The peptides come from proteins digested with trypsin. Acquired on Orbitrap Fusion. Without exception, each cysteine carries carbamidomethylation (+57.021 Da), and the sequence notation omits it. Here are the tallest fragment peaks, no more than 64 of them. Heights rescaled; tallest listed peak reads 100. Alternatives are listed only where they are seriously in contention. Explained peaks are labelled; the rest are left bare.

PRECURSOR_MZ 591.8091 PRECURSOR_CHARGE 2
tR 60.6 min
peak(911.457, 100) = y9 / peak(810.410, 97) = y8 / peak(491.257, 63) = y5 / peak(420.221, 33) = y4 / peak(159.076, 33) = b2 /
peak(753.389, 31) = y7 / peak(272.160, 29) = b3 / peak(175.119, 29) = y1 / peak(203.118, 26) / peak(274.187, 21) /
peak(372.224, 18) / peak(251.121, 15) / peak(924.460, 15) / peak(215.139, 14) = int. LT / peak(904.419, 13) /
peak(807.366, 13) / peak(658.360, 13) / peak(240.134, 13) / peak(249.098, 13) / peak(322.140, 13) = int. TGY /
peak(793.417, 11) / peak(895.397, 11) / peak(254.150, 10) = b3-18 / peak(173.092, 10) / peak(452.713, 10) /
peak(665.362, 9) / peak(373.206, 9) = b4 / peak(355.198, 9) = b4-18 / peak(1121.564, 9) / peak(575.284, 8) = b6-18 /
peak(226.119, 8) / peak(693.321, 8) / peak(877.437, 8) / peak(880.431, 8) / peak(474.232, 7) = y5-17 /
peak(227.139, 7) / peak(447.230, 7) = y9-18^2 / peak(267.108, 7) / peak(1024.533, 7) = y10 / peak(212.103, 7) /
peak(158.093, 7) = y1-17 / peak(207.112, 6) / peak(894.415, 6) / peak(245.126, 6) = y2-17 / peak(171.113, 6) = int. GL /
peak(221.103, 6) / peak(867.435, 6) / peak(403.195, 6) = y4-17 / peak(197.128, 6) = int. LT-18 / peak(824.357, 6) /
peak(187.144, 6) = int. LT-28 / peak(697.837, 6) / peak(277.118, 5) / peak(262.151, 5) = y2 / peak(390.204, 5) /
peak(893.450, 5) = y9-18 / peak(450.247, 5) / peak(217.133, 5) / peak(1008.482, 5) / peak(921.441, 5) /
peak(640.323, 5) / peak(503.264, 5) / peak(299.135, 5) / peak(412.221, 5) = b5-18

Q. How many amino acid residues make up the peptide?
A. 12 residues.

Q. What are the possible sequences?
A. TGLTGYVAGTSR
Confidence: near certain

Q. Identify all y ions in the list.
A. y1, y2, y4, y5, y7, y8, y9 and y10.